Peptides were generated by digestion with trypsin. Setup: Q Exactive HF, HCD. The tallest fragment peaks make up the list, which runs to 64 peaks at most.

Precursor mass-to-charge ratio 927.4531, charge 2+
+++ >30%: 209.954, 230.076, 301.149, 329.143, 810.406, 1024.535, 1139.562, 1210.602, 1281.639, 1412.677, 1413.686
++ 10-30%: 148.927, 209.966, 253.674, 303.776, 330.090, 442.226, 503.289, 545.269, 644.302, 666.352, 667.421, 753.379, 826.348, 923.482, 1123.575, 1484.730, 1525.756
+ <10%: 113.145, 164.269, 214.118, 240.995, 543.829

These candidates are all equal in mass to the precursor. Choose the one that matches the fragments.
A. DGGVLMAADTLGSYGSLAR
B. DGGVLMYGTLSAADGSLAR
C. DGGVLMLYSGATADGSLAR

DGGVLMAADTLGSYGSLAR, listed as A. Ion types: b and y; matched: 15 for A, 7 for B and 7 for C.

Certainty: firm
Interpreted peaks: 1281.639 = y(13); 810.406 = y(8); 1210.602 = y(12); 329.143 = b(4); 1413.686 = y(14) isotope; 1139.562 = y(11); 1412.677 = y(14); 1024.535 = y(10); 230.076 = b(3); 301.149 = a(4); 1525.756 = y(15); 442.226 = b(5); 503.289 = y(5); 753.379 = y(7); 644.302 = b(7); 666.352 = y(6); 923.482 = y(9); 214.118 = int GGV